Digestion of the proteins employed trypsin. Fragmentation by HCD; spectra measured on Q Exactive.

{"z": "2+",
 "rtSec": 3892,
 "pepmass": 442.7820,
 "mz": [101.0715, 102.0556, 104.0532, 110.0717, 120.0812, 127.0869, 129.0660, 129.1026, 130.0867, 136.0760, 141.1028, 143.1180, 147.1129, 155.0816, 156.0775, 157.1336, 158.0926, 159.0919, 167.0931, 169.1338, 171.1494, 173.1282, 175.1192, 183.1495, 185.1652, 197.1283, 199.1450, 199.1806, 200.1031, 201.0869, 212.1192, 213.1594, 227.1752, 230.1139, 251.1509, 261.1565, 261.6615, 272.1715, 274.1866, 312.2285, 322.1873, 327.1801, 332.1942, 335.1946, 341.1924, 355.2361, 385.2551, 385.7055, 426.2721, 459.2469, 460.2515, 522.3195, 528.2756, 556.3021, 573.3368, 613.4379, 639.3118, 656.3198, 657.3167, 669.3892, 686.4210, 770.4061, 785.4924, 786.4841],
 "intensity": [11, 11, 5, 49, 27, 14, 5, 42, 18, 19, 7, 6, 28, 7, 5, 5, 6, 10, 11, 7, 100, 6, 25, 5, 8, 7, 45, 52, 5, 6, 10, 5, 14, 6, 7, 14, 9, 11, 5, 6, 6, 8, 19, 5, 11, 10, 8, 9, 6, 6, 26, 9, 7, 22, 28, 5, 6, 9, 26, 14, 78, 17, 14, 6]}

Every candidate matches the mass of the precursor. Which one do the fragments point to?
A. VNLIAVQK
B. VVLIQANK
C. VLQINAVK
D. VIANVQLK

Answer: B
b and y ions with a match: 2 for A, 9 for B, 3 for C and 3 for D.

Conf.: confident, 99%
Fragment assignments: y1+ (147.1129), y2+ (261.1565), y3+ (332.1942), y4+ (460.2515), y5+ (573.3368), y6+ (686.4210), y7+ (785.4924), b2+ (199.1450), b3+ (312.2285), y1-H2O+ (129.1026), y1-NH3+ (130.0867), y6-NH3+ (669.3892), a2+ (171.1494), internal VL-CO (185.1652), internal LI-CO (199.1806), internal QA (200.1031), internal VL (213.1594), internal LI (227.1752), internal LIQ (355.2361), internal LIQA (426.2721), imm Q (101.0715)